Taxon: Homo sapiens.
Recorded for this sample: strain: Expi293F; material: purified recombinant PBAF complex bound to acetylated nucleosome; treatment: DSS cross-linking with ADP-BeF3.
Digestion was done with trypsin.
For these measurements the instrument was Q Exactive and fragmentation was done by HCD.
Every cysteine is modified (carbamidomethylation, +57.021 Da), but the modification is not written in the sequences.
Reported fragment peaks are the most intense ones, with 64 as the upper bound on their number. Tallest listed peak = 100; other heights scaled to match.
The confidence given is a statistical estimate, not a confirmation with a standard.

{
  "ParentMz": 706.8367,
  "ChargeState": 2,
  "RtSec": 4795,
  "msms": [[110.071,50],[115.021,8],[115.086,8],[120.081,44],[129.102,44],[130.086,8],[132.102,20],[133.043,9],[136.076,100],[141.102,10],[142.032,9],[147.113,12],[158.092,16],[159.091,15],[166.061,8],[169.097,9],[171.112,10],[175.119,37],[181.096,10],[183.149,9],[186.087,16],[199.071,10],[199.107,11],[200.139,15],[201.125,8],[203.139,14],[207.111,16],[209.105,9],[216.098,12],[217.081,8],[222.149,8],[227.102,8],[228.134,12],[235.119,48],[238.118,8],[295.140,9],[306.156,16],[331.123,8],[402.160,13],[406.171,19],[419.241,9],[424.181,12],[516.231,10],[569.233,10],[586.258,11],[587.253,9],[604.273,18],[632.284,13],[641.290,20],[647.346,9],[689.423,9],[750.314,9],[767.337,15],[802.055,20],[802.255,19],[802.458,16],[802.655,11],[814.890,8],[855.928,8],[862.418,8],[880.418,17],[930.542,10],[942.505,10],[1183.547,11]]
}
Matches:
* QGGPTYYIDTNAL 99%
Molecular formula: C63H93N15O22
Bond coverage: 6 of 12
Protein: Actin-like protein 6A (ACTL6A, O96019)
Termini: one end was not made by the enzyme
What each peak is: 132.102 [y1] | 136.076 [immonium Y] | 158.092 [a2] | 186.087 [b2] | 203.139 [y2] | 331.123 [internal-DTN] | 402.160 [internal-DTNA] | 424.181 [b5-NH3] | 516.231 [y5-NH3] | 586.258 [b6-H2O] | 604.273 [b6] | 750.314 [b7-NH3] | 767.337 [b7] | 880.418 [b8]